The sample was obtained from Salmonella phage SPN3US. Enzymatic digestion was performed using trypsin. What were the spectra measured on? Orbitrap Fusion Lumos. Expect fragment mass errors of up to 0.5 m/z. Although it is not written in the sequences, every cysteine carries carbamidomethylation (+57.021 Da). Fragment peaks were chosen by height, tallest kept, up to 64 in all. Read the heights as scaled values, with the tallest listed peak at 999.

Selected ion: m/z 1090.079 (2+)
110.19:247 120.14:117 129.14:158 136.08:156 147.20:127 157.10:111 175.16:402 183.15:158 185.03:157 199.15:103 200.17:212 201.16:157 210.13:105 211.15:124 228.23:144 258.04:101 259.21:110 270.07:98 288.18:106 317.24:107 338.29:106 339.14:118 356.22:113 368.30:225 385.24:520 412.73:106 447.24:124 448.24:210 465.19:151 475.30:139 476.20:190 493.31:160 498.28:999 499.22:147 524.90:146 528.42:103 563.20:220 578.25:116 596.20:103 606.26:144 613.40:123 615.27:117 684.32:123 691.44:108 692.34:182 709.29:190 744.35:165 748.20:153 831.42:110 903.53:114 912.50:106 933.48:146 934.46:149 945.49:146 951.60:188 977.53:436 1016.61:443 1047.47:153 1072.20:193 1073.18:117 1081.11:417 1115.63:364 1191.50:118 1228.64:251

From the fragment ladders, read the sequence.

Since the precursor at m/z 1090.079 has charge 2+, its neutral mass is 2178.143 Da.

y ladder, starting at 19.018 for water plus a proton, read from the C-terminus:
y1 175.16: +156.14 = R
y2 288.18: +113.02 = L/I
y3 385.24: +97.06 = P
y4 498.28: +113.04 = L/I
y5 613.40: +115.12 = D
y6 684.32: +70.92 = A
y7 831.42: +147.10 = F
y8 945.49: +114.07 = N
y9 1016.61: +71.12 = A
y10 1115.63: +99.02 = V
y11 1228.64: +113.01 = L/I
Intact peptide (MH+) less the final y ion: 950.51 = an unresolved gap

b-ion series, N-terminus onward, starting at 1.007 (a proton):
b2 228.23: +227.22 = possibly A + R, or K/Q + V, or L/I + N (order not shown)
b3 356.22: +127.99 = K/Q
b4 493.31: +137.09 = H
b6 709.29: +215.98 = possibly D + T, or E + S (order not shown)
b8 951.60: +242.31 = possibly E + L/I, or K/Q + N (order not shown)

From these steps alone: [gap 227.22](K/Q)H[gap 215.98][gap 242.31]LVANFADLPLR. L stands for leucine or isoleucine, which have the same mass.

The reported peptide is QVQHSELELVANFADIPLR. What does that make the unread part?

The gap of 227.22 is QV, calculated 227.127.
The gap of 215.98 is SE, calculated 216.075.
The gap of 242.31 is LE, calculated 242.127.
The peptide's calculated mass is 2178.143 Da.

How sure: confident, 99%
Identified fragments:
110.19 → immonium H
120.14 → immonium F
157.10 → y1-18
175.16 → y1
200.17 → a2
210.13 → b2-18
211.15 → b2-17
228.23 → b2
288.18 → y2
338.29 → b3-18
339.14 → b3-17
356.22 → b3
368.30 → y3-17
385.24 → y3
465.19 → a4
475.30 → b4-18
476.20 → b4-17
493.31 → b4
498.28 → y4
499.22 → y4 isotope
563.20 → b5-17
613.40 → y5
684.32 → y6
691.44 → b6-18
692.34 → b6-17
709.29 → b6
831.42 → y7
912.50 → y16^2+
933.48 → b8-18
934.46 → b8-17
945.49 → y8
951.60 → b8
1016.61 → y9
1047.47 → b9-17
1081.11 → precursor-18^2+
1115.63 → y10
1228.64 → y11